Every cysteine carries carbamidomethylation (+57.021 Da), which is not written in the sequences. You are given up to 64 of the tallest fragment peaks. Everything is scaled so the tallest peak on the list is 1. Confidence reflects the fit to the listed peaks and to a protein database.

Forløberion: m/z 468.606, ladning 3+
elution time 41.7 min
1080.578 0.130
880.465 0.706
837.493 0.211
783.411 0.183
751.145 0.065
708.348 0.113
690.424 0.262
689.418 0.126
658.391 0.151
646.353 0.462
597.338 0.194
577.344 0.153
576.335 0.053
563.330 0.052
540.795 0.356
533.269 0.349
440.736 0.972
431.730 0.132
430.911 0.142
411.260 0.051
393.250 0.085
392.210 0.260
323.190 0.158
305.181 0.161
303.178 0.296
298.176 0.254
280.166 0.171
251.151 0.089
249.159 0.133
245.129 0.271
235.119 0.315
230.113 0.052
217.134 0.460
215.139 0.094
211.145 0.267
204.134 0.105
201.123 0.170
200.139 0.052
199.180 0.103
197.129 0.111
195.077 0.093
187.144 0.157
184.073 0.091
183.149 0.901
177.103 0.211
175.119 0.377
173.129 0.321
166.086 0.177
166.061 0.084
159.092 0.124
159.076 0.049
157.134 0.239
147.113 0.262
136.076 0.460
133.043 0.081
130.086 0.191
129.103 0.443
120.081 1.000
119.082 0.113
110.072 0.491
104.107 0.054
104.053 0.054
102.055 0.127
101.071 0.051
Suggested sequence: IPISLPHLTEQR
Assignment confidence: 0.99
Runners-up: none in contention
Elemental formula: C63H106N18O18
Matched intensity: 56%
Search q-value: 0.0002
Neutral mass: 1402.796 Da
Ion assignments: 440.74 = y7²⁺, 183.15 = a2, 880.47 = y7, 110.07 = immonium H, 646.35 = y5, 175.12 = y1, 540.80 = y9²⁺, 533.27 = y4, 173.13 = int(IS-CO), 235.12 = int(PH), 303.18 = y2, 211.15 = b2, 392.21 = y6²⁺, 298.18 = int(PIS), 597.34 = y10²⁺, 783.41 = y6, 280.17 = int(PIS-H2O), 201.12 = int(IS), 187.14 = int(LT-CO), 430.91 = y11³⁺, 431.73 = y7-H2O²⁺, 1080.58 = y9, 102.06 = immonium E, 197.13 = int(LT-H2O), 215.14 = int(LT), 251.15 = int(HL), 393.25 = b4-H2O, 101.07 = immonium Q, 411.26 = b4

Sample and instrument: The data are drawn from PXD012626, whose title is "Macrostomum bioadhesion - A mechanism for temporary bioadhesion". The analysed material came from Macrostomum lignano. Recorded for this sample: strain: DV1; material: tail tissue; extract: deglycosylated. The digestion used trypsin. Instrument: Q Exactive (fragmentation by HCD).